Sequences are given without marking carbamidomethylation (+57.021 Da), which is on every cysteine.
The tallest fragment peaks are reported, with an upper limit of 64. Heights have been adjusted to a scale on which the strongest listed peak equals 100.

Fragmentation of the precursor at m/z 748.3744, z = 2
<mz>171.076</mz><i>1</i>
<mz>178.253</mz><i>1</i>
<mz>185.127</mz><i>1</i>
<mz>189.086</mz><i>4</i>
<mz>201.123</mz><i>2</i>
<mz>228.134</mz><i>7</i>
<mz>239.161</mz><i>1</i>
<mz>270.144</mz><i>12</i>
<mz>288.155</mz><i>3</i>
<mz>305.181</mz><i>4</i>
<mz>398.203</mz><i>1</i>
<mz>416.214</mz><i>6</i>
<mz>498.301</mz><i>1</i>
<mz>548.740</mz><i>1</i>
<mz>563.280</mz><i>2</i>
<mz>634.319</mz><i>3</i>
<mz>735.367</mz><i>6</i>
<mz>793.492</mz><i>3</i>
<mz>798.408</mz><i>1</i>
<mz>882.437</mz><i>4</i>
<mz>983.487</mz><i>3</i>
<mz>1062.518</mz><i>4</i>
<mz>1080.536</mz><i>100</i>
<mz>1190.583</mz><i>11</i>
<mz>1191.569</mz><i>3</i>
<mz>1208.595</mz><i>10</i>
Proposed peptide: TSVQPTFTASQYR[Label:13C(6)15N(4)]
Estimated confidence: high
Formula: C59[13C]6H100N14[15N]4O22 | Theoretical neutral mass: 1494.7342 Da | Precursor error: +0.0 ppm | Share of listed intensity explained: 92% | Backbone bonds with an ion: 9 of 12 | Taxon: Homo sapiens | Neutral mass: 1494.734 Da
Peaks accounted for:
<mz>171.076</mz><i>1</i> b2-H2O
<mz>178.253</mz><i>1</i> ?
<mz>185.127</mz><i>1</i> y1
<mz>189.086</mz><i>4</i> b2
<mz>201.123</mz><i>2</i> ?
<mz>228.134</mz><i>7</i> int(VQ)
<mz>239.161</mz><i>1</i> ?
<mz>270.144</mz><i>12</i> b3-H2O
<mz>288.155</mz><i>3</i> b3
<mz>305.181</mz><i>4</i> ?
<mz>398.203</mz><i>1</i> b4-H2O
<mz>416.214</mz><i>6</i> b4
<mz>498.301</mz><i>1</i> ?
<mz>548.740</mz><i>1</i> ?
<mz>563.280</mz><i>2</i> y4
<mz>634.319</mz><i>3</i> y5
<mz>735.367</mz><i>6</i> y6
<mz>793.492</mz><i>3</i> ?
<mz>798.408</mz><i>1</i> ?
<mz>882.437</mz><i>4</i> y7
<mz>983.487</mz><i>3</i> y8
<mz>1062.518</mz><i>4</i> y9-H2O
<mz>1080.536</mz><i>100</i> y9
<mz>1190.583</mz><i>11</i> y10-H2O
<mz>1191.569</mz><i>3</i> y10-NH3
<mz>1208.595</mz><i>10</i> y10

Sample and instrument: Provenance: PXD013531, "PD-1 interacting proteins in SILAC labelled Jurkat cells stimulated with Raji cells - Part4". Biological source: Homo sapiens. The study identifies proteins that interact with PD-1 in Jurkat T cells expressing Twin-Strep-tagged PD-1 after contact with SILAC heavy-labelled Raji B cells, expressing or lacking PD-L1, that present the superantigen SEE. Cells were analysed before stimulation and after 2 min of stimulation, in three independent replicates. Recorded for this sample: strain: Jurkat T cells with heavy-labelled Raji B cells; material: PD-1-OST affinity-purified complexes from cell lysate; extract: Strep-Tactin affinity purification. Digestion enzyme: trypsin. For these measurements the instrument was Orbitrap Fusion Lumos. Peaks come from MaxQuant's processed lists, in which most multiply charged fragments are given as 1+.